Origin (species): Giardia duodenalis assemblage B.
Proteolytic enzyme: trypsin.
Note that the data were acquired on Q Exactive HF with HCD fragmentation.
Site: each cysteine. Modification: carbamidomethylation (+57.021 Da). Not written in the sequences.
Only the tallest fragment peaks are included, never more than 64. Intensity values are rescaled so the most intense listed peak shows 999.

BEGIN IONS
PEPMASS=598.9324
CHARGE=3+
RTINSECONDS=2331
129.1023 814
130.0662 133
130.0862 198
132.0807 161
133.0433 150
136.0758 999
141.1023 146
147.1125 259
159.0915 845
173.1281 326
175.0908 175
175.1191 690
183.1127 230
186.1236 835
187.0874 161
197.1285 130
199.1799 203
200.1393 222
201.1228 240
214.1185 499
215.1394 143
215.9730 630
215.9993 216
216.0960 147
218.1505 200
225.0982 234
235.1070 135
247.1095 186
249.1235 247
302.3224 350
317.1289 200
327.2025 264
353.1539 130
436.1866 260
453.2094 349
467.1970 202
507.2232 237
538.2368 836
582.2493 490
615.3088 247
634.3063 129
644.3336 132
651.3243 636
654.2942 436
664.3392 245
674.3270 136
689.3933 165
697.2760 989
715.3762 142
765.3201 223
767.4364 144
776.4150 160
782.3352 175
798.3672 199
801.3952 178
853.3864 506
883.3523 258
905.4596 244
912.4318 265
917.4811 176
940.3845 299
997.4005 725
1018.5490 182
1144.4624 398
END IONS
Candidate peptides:
  SHQNALFGGWDEYDR	secure, 99%
Molecular formula: C79H107N23O26
Bonds covered: 12 of 14
Measured neutral mass: 1793.775 Da
Order taken from the database: S1-H2, Y13-D14
Peaks accounted for: 175.12 y1, 453.21 y3, 582.25 y4, 697.28 y5, 883.35 y6, 940.38 y7, 997.40 y8, 1144.46 y9, 225.10 b2, 353.15 b3, 467.20 b4, 538.24 b5, 651.32 b6, 912.43 b9, 436.19 y3-17, 634.31 b6-17, 136.08 imm Y, 159.09 imm W